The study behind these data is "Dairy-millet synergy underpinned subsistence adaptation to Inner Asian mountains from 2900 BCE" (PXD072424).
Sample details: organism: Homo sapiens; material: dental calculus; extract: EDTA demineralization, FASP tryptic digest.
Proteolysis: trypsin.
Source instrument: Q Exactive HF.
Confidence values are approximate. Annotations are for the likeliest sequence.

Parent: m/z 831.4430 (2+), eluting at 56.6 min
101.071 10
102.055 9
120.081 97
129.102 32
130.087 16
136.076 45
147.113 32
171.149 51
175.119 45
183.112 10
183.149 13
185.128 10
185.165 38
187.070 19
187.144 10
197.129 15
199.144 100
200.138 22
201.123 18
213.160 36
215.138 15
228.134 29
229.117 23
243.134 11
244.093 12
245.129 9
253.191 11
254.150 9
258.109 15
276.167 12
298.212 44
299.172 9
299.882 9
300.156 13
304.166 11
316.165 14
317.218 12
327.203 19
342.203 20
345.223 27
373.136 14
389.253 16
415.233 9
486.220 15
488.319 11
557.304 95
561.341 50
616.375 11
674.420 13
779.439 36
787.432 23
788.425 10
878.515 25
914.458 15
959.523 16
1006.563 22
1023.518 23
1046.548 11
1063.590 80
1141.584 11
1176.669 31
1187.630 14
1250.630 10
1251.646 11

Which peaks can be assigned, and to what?
y1 175.12, y2 276.17, y3 389.25, y4 488.32, y5 616.38, y6 779.44, y7 878.52, y8 1006.56, y9 1063.59, y10 1176.67, b2 229.12, b3 300.16, b5 486.22, y9-NH3 1046.55, a2 201.12, internal DAG 244.09, internal AGE 258.11, internal LGQ 299.17, internal DAGE 373.14, immonium Q 101.07, immonium E 102.06, immonium Y 136.08

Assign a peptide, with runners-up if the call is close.
LDAGELGQVYQVLTR (prob. 99%)

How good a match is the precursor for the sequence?
Expected m/z 831.4465; deviation -4.2 ppm.

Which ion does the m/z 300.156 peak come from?
The ion at m/z 300.156 is b3, corresponding to the first 3 residues (LDA), charge 1+.

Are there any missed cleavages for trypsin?
None were missed.